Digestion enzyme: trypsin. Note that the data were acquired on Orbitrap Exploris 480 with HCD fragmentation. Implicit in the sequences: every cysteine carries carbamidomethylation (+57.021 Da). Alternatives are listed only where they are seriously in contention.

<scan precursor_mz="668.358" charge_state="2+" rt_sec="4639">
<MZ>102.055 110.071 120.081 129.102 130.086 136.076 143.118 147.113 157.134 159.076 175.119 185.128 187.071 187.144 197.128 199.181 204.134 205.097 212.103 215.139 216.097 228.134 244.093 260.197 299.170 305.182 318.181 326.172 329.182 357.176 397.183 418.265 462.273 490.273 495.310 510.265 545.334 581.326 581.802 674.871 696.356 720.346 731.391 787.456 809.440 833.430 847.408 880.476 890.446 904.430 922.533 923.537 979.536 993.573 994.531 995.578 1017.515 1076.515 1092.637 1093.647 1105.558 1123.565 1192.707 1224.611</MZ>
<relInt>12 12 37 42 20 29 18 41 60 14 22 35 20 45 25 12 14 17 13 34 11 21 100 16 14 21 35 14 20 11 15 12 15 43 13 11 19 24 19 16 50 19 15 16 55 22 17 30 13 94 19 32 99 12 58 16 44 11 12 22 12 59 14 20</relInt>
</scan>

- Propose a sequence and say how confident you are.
  DAGLPDHIAWIK
Confidence: 0.99
Not ruled out: none

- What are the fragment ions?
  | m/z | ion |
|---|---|
| 244.093 | b3 |
| 979.536 | y8 |
| 490.273 | y8++ |
| 129.102 | y1-H2O |
| 147.113 | y1 |
| 329.182 | a4 |
| 130.086 | y1-NH3 |
| 187.071 | b2 |
| 720.346 | int(PDHIAW) |
| 260.197 | y2 |
| 326.172 | int(LPD) |
| 159.076 | a2 |
| 110.071 | imm H |
| 1076.515 | b10 |
| 357.176 | b4 |
| 216.097 | a3 |
Apparently also in the isolation window: LTENAIDYLTGK (2+, m/z 669.35): y2 204.134, b2 215.139, y3 305.182, y4 418.265, y5 581.326, y6 696.356, y7 809.440, y8 880.476, y10 1123.565, y11 1224.611